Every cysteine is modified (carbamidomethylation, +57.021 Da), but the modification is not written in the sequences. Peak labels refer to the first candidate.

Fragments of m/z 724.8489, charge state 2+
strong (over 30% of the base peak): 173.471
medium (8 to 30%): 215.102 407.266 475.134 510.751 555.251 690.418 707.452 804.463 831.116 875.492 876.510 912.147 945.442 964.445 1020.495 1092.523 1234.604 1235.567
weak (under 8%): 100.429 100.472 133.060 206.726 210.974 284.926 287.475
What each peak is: 215.102 b2, 407.266 y3, 475.134 int DDDE, 690.418 y6, 804.463 y7, 875.492 y8, 1234.604 y11
Best candidate: VDDDEANPSVFLK
Probability: 90%
Modified residues: none; Formula: C63H97N15O24; Calculated monoisotopic mass: 1447.6831 Da; Cleavages seen: 5 of 12; From protein: Phosphoribosylformylglycinamidine synthase (ade3, B6K408); Protein positions: 1197-1209; Taxon: Schizosaccharomyces japonicus; Order taken from the database: V1-D2, D3-E5, P8-V10, F11-K13

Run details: Taxon: Schizosaccharomyces japonicus. Experimental condition: material: vegetative cells; genotype: Pab2-TurboID fusion; treatment: bait: Pab2-TurboID proximity labeling; extract: streptavidin enrichment of biotinylated proteins. Protein digestion was performed with trypsin. The instrument was Orbitrap Fusion, and the fragmentation method was HCD.